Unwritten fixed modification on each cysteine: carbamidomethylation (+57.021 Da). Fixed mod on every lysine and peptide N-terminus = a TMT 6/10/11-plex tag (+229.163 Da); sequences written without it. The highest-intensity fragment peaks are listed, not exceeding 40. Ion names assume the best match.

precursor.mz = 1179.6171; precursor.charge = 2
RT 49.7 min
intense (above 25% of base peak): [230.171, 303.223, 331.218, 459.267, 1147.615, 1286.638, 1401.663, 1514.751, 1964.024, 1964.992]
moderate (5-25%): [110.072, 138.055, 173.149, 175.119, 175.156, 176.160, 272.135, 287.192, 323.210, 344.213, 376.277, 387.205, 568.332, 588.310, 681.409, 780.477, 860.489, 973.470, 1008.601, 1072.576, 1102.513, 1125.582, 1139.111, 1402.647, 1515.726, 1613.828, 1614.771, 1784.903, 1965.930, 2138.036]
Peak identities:
175.119 → y1
459.267 → y4
588.310 → y5
973.470 → y8
1102.513 → y9
1286.638 → y11
1401.663 → y12
1514.751 → y13
1613.828 → y14
331.218 → b1
272.135 → y2-NH3
568.332 → b4-CH4SO
681.409 → b5-CH4SO
780.477 → b6-CH4SO
303.223 → a1
1147.615 → precursor-CH4SO²⁺
230.171 → tag ion
Top candidate: TPM[Oxidation]GIVLDALEQQEEGINR (prob. 99%)
Chemical formula: C97[13C]4H169N26[15N]O35S
Theoretical neutral mass: 2357.2100 Da
Intensity explained: 66%
Bonds covered: 10 of 18
Species: Homo sapiens
Stretches of unproven order: P2-I5, A9-L10, Q12-E14, G16-N18

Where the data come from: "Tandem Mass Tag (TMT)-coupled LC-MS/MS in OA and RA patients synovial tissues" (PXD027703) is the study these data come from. The sample analysed here came from Homo sapiens. Recorded for this sample: run type: fraction series; material: synovial tissue; mixed groups: rheumatoid arthritis pools and osteoarthritis pools; extract: high pH reversed-phase peptide fraction. Proteolysis: trypsin. Which instrument and fragmentation? Q Exactive and HCD.